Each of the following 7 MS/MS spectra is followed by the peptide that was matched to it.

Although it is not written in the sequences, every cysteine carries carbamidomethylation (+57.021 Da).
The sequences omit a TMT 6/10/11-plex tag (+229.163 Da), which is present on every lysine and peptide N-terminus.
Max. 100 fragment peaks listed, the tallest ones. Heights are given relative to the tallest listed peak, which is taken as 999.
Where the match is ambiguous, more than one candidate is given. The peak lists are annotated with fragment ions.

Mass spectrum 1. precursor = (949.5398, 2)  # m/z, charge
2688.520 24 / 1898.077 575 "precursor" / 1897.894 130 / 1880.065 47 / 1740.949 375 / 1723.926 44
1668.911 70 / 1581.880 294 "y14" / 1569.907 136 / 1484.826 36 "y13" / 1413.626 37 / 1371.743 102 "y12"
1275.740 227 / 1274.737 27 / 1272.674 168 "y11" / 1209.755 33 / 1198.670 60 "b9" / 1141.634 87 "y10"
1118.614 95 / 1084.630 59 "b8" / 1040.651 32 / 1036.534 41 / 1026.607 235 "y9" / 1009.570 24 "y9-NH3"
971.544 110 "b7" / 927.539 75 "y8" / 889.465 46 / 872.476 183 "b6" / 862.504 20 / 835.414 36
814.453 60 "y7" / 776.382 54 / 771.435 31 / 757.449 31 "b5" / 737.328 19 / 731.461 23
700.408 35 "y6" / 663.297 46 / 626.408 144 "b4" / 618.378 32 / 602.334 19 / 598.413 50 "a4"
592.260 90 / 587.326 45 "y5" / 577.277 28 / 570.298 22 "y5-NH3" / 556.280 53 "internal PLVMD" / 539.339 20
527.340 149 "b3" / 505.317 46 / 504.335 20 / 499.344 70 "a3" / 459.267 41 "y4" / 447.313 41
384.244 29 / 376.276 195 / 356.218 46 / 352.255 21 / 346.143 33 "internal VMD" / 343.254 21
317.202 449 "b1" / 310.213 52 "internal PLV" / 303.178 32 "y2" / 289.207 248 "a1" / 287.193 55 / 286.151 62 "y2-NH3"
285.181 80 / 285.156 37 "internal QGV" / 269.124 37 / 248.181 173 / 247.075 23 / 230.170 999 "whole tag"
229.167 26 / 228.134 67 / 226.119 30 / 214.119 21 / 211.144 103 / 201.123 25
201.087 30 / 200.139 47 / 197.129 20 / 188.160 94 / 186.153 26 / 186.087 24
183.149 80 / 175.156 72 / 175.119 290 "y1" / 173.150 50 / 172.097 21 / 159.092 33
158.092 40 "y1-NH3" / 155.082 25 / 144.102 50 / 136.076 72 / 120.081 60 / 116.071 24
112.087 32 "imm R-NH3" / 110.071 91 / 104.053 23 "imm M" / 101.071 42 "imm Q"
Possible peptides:
1) SPLVMDVLNIQGVQR, 99%
Elemental formula: C80[13C]4H145N22[15N]O24S | Calculated monoisotopic mass: 1897.0658 Da | Share of listed intensity explained: 58% | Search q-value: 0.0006 | Source protein: Cytoplasmic dynein 1 heavy chain 1 (DYNC1H1, Q14204) | Protein's organism: Homo sapiens

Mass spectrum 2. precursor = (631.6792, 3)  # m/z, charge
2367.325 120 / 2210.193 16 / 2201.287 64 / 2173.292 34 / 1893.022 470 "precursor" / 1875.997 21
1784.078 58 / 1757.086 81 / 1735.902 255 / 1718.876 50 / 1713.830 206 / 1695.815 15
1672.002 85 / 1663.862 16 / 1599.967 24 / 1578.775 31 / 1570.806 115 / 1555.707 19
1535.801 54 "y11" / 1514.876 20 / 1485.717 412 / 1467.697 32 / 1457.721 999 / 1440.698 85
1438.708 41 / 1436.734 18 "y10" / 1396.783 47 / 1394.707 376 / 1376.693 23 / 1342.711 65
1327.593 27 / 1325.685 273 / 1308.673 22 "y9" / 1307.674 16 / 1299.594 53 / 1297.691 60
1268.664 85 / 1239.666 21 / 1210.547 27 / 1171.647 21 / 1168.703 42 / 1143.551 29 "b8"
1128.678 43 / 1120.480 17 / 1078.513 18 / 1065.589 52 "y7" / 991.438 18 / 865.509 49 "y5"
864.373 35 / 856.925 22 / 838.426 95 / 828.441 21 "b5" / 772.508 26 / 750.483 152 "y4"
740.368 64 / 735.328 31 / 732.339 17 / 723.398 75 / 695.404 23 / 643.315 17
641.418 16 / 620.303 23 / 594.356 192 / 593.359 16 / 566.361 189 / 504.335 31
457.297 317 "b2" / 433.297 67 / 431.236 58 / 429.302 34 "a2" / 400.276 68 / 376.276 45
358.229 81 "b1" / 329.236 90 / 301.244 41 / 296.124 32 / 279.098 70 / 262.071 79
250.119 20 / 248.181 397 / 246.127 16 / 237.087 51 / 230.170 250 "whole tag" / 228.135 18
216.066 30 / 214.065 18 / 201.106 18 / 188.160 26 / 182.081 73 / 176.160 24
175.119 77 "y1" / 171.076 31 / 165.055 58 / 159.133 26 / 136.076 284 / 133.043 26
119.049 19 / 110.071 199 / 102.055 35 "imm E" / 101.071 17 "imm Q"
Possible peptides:
1) QVQNEAEDAKFR, 90%
Elemental formula: C76[13C]8H135N21[15N]2O26 | Calculated monoisotopic mass: 1892.0158 Da | Share of listed intensity explained: 20% | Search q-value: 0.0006 | Source protein: Isoform long of Serine protease inhibitor Kazal-type 5 (SPINK5, Q9NQ38-3) | Protein's organism: Homo sapiens

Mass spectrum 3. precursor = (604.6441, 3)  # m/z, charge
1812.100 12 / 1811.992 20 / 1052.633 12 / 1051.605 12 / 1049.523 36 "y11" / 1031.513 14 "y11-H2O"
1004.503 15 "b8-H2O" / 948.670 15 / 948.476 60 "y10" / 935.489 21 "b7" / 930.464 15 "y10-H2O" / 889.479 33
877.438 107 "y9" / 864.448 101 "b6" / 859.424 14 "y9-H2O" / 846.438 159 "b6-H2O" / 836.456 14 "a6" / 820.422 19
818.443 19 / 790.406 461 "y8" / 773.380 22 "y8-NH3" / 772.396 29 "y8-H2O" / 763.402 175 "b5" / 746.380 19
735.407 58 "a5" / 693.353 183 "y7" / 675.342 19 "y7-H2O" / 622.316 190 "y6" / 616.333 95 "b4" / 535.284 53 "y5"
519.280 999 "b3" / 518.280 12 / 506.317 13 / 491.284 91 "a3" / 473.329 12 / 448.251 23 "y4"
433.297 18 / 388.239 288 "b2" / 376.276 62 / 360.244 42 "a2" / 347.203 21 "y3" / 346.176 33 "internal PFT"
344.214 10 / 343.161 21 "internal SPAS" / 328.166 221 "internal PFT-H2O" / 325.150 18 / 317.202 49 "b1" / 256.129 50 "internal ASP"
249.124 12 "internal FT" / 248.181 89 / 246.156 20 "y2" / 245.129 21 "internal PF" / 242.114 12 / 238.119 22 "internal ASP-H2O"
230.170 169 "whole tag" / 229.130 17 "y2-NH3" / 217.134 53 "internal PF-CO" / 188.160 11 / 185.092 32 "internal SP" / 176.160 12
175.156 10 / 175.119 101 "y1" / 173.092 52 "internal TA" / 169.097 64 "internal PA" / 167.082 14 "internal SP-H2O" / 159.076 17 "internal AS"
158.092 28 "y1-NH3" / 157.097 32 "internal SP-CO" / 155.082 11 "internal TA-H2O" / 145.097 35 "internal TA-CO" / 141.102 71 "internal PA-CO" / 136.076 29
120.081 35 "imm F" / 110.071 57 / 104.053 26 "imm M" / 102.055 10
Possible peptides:
1) SAMPFTASPASSTTAR, 99%
Elemental formula: C74[13C]4H127N20[15N]O26S | Calculated monoisotopic mass: 1810.9086 Da | Share of listed intensity explained: 89% | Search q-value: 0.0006 | Source protein: PDZ and LIM domain protein 1 (PDLIM1, O00151) | Protein's organism: Homo sapiens

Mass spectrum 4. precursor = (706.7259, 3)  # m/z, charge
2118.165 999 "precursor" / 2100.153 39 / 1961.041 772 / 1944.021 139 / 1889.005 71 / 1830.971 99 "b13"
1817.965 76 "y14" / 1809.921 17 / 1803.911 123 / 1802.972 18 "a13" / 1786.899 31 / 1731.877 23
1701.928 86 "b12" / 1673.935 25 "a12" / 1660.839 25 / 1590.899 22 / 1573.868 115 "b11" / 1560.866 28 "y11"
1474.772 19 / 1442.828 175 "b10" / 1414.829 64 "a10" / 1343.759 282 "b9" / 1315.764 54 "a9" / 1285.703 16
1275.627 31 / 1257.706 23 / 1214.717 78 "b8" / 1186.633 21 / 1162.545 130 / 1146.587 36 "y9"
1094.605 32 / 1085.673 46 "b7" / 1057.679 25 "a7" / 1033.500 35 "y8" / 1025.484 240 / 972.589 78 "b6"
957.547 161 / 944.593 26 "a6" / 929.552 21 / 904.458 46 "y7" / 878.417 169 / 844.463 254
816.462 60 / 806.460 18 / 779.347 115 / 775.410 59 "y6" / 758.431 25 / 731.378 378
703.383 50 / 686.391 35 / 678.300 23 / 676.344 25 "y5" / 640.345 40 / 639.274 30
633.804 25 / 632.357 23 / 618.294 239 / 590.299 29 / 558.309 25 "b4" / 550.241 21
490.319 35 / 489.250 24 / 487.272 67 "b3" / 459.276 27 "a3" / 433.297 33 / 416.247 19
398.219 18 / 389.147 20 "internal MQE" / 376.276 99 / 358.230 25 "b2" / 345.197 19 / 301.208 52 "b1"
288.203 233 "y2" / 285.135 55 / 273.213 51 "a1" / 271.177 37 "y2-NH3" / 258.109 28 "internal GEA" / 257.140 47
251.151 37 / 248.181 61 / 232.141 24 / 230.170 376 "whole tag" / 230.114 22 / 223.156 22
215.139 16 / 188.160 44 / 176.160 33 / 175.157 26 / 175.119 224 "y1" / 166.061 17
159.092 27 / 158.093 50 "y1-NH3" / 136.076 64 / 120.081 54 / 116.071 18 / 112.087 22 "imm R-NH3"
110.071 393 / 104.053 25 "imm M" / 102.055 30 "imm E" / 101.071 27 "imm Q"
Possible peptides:
1) AGEAGKLEEVMQELR, 99%
Elemental formula: C85[13C]8H158N22[15N]2O29S | Calculated monoisotopic mass: 2117.1556 Da | Share of listed intensity explained: 45% | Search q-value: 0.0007 | Source protein: Coronin-1B (CORO1B, Q9BR76) | Protein's organism: Homo sapiens

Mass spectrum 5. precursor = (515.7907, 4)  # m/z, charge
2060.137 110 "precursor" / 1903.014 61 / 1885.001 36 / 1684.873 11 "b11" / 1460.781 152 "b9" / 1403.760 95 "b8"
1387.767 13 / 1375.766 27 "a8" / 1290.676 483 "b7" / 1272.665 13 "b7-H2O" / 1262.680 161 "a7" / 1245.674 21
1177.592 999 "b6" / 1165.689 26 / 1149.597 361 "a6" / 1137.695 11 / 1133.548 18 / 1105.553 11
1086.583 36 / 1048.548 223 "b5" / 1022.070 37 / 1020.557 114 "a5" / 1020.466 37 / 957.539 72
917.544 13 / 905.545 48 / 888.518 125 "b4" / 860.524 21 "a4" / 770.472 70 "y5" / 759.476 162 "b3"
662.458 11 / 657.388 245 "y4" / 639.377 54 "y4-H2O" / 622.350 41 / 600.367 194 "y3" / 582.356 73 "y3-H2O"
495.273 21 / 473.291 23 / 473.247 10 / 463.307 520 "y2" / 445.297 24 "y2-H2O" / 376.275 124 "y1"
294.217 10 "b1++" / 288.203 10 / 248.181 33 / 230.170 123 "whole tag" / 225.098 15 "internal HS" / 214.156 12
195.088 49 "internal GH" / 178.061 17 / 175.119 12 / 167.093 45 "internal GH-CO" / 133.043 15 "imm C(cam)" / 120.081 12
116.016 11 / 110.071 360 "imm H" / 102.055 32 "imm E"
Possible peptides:
1) KGDECELLGHSK, 99%
Elemental formula: C80[13C]12H153N20[15N]3O27S | Calculated monoisotopic mass: 2059.1341 Da | Share of listed intensity explained: 88% | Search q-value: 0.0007 | Source protein: Elongation factor Tu, mitochondrial (TUFM, P49411) | Protein's organism: Homo sapiens

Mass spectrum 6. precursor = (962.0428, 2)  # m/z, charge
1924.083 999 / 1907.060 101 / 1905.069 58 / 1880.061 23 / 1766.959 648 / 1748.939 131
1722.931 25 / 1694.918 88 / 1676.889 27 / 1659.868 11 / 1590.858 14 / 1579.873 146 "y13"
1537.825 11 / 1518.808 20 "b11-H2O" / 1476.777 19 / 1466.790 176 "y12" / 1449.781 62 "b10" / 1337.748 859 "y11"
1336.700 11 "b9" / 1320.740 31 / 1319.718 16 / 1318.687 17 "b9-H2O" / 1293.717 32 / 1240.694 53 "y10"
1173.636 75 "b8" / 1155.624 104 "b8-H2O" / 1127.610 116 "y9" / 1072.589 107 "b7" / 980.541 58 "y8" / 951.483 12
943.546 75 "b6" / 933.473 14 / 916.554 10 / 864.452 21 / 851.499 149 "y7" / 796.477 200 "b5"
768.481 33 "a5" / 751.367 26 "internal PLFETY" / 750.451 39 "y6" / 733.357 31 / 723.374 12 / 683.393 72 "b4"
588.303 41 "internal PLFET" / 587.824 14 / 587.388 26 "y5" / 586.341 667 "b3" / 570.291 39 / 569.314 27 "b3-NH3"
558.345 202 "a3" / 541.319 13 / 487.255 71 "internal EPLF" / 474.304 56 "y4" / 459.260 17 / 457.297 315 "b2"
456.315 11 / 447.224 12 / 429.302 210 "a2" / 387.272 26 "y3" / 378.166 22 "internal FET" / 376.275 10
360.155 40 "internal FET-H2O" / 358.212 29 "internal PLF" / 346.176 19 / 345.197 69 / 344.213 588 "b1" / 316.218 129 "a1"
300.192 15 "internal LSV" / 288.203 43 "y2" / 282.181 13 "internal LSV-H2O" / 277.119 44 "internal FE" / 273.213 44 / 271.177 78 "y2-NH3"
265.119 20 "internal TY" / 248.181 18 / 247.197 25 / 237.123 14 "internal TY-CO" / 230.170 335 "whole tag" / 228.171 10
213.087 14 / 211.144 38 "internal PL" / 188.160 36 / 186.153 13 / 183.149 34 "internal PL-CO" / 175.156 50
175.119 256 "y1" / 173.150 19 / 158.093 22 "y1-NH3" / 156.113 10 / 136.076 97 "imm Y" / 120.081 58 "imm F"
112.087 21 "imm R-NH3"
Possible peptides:
1) NLEPLFETYLSVLR, 99%
Elemental formula: C87[13C]4H144N19[15N]O25 | Calculated monoisotopic mass: 1922.0716 Da | Share of listed intensity explained: 68% | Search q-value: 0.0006 | Source protein: Keratin, type II cytoskeletal 4 (KRT4, P19013) | Protein's organism: Homo sapiens

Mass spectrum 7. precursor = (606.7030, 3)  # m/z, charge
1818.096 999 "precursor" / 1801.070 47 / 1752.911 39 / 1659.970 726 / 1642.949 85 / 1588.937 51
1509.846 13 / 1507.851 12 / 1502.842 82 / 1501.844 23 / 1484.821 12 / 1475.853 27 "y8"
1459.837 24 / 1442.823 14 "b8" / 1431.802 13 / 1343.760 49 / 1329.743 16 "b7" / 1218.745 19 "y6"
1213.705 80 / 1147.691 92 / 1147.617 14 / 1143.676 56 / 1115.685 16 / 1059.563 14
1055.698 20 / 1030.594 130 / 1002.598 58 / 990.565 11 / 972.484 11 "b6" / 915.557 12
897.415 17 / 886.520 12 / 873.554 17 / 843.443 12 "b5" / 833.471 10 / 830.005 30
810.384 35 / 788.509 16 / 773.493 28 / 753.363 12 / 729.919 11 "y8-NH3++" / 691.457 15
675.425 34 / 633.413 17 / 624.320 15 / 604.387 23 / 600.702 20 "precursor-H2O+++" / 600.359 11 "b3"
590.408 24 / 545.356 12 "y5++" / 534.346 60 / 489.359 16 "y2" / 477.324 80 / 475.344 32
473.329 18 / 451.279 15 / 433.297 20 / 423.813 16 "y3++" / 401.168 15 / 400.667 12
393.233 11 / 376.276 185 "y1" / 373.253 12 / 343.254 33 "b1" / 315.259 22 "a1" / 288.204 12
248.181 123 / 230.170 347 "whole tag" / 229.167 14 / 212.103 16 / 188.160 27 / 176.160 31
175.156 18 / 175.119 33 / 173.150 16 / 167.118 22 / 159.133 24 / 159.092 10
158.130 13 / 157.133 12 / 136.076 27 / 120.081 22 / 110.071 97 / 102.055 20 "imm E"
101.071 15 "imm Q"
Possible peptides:
1) LQEENEKLK, 90%
Elemental formula: C72[13C]12H143N16[15N]3O24 | Calculated monoisotopic mass: 1817.0867 Da | Share of listed intensity explained: 39% | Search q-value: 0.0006 | Source protein: Leucine zipper transcription factor-like protein 1 (LZTFL1, Q9NQ48) | Protein's organism: Homo sapiens

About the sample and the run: Sample origin: Homo sapiens. Protease: trypsin. Note that the instrument was Q Exactive HF-X. The peak lists were processed by MaxQuant, which moves fragments of known charge to their 1+ m/z.